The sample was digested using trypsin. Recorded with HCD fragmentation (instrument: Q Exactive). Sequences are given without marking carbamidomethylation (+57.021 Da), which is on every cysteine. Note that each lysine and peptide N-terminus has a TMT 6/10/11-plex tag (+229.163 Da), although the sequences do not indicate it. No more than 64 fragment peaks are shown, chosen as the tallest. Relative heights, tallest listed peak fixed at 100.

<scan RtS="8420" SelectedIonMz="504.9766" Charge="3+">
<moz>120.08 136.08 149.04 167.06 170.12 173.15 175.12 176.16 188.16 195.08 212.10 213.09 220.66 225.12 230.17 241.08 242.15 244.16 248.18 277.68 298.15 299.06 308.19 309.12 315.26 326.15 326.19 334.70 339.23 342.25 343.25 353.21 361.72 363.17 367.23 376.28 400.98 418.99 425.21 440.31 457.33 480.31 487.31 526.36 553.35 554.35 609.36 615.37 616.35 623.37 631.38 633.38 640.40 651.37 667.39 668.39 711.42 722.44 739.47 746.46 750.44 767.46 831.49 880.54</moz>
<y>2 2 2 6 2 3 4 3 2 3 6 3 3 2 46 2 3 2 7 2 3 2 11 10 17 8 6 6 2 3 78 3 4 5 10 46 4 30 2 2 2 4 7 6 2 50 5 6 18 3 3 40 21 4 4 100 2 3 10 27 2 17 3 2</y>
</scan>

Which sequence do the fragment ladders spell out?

With a charge of 3+, the precursor at m/z 504.9766 amounts to 1511.908 Da as a neutral molecule.

We read the y series from the C-terminus, starting from water plus a proton (19.018):
y1 376.28: +357.26 = K(+229.16)
y3 633.38: +257.10 = a gap that could be A + W, or C(+57.02) + P, or E + Q
y4 746.46: +113.08 = L/I
Mass difference, last y ion to MH+: 766.46 = an unread stretch

b fragments, read from the N-terminus, starting with one proton (1.007):
b1 343.25: +342.24 = L/I with the terminal +229.16
b2 440.31: +97.06 = P
b3 554.35: +114.04 = N
b4 668.39: +114.04 = N
b5 767.46: +99.07 = V
b6 880.54: +113.08 = L/I
From the last b ion to the whole peptide (MH+ - H2O): 614.36 = an unread stretch

Together the steps give LPNNVL<257.10>K, with each open stretch written as its mass. Mass does not tell L from I, so L stands for either.

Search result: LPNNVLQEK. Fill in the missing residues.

257.10 = QE (calculated 257.101)
The peptide's calculated mass is 1511.908 Da.

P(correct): 99%
Assigned peaks: {"376.28": "y1", "633.38": "y3", "746.46": "y4", "343.25": "b1", "440.31": "b2", "554.35": "b3", "668.39": "b4", "767.46": "b5", "880.54": "b6", "487.31": "y2-H2O", "244.16": "y2-H2O^2", "615.37": "y3-H2O", "616.35": "y3-NH3", "308.19": "y3-H2O^2", "651.37": "b4-NH3", "750.44": "b5-NH3", "315.26": "a1", "526.36": "a3", "640.40": "a4", "739.47": "a5", "212.10": "int. PN", "242.15": "int. LQ", "326.15": "int. PNN", "425.21": "int. PNNV", "230.17": "intact tag"}